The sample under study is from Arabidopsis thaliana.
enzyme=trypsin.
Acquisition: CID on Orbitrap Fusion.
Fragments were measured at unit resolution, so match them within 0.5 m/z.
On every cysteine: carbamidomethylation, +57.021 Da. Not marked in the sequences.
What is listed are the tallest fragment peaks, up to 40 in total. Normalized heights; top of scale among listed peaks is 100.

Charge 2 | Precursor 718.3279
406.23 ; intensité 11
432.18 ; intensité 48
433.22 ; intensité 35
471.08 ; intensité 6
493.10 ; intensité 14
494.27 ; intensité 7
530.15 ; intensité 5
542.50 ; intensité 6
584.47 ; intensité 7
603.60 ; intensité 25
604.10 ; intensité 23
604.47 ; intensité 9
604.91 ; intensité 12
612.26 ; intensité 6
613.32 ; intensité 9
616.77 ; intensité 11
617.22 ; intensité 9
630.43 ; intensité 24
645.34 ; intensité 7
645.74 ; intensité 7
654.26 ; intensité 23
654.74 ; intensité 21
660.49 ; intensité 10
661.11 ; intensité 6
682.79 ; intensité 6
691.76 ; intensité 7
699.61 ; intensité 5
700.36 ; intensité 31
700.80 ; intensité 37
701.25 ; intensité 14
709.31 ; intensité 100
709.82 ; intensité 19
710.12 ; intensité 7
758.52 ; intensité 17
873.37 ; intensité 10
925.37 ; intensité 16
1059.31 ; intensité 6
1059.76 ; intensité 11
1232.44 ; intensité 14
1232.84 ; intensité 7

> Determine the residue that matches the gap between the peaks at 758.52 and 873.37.
Measured gap 114.85 versus residue mass 115.03: a match to aspartate (D).

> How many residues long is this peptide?
14 residues long.

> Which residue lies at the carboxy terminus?
K, that is, lysine.

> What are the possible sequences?
GATFGEDKHSSDGK [firm, 99%]

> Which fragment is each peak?
709.31 (parent-H2O++), 630.43 (y6), 654.26 (y12++), 604.10 (y11++), 758.52 (y7), 925.37 (b9-H2O), 1232.44 (b12), 493.10 (y5), 406.23 (y4), 616.77 (b12++), 873.37 (y8), 660.49 (b7-H2O), 613.32 (y6-NH3), 612.26 (y6-H2O), 1059.31 (y10), 530.15 (y10++)